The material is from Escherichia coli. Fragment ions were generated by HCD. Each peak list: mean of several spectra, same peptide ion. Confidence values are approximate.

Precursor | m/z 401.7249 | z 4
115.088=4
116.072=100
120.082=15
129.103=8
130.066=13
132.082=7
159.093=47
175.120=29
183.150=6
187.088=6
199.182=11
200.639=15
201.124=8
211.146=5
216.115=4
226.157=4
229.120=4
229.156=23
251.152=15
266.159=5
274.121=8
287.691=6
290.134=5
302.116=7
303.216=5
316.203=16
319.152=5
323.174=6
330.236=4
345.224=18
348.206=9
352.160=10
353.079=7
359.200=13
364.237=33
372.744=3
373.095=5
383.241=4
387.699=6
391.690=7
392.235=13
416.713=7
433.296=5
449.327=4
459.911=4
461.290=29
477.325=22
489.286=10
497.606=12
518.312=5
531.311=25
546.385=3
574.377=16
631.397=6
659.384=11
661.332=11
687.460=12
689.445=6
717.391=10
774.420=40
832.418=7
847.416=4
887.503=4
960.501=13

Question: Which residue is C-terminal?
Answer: It is arginine (R).

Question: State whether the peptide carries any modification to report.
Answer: No, nothing to report.

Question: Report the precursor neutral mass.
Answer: With 1.00728 as the proton mass, (m/z − 1.00728) × 4 = 1602.870 Da.

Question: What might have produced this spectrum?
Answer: LLREFLDWMPKR (confidence 99%)

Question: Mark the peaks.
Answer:
y1 175.120
y2 303.216
y3++ 200.639
y4 531.311
y4++ 266.159
y5 717.391
y5++ 359.200
y6 832.418
y6++ 416.713
y10+++ 459.911
y11+++ 497.606
b7 887.503
y3-NH3 383.241
a2 199.182
imm. F 120.082
imm. W 159.093

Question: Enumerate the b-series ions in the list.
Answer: b7.

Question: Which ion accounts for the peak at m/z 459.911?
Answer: m/z 459.911 is assigned as y10+++, that is, the last 10 residues (REFLDWMPKR), charge 3+.

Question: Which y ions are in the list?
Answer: y1, y2, y3, y4, y5, y6, y10 and y11.